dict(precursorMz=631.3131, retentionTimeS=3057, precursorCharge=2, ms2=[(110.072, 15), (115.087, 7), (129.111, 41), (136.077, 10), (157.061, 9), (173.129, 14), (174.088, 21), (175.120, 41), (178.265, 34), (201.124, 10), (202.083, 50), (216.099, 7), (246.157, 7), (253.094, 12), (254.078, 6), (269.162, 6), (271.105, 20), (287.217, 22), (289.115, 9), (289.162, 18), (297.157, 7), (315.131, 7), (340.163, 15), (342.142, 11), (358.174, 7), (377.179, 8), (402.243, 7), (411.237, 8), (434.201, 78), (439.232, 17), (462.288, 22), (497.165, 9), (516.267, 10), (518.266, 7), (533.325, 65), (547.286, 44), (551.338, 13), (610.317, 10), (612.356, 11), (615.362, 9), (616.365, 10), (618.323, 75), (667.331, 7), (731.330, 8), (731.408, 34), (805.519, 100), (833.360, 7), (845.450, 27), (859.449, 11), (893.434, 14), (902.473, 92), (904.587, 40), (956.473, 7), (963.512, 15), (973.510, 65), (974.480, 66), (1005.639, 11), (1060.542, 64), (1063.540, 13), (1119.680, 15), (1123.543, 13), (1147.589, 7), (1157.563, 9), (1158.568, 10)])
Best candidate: NSSAGNLAIGSDR
Confidence in the match: 99%
Modified residues: none
Calculated mass: 1260.6058 Da
Error: +4.6 ppm
Explained intensity: 45%
Backbone bonds with an ion: 10 of 12
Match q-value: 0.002
From protein: Hypothetical conserved protein (RHE_PA00136, Q2K2M2)
Location: 54-66
Neutral mass: 1260.612 Da
Cleavage: one end was not made by the enzyme
Ion assignments:
mz,ion
174.088,a2
175.120,y1
202.083,b2
216.099,int SAG
271.105,b3-H2O
289.115,b3
342.142,b4-H2O
377.179,y3
434.201,y4
547.286,y5
618.323,y6
731.408,y7
845.450,y8
902.473,y9
973.510,y10
1060.542,y11

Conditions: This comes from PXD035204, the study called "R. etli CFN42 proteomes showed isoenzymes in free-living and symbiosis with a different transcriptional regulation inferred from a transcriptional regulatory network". Material from Rhizobium etli CFN 42 was analysed. Sample conditions: strain: CFN42; material: bacteroids from root nodules; setting: symbiosis with Phaseolus vulgaris; time: 18 days post-inoculation. Digestion was done with trypsin. Acquisition details: instrument LTQ, fragmentation HCD.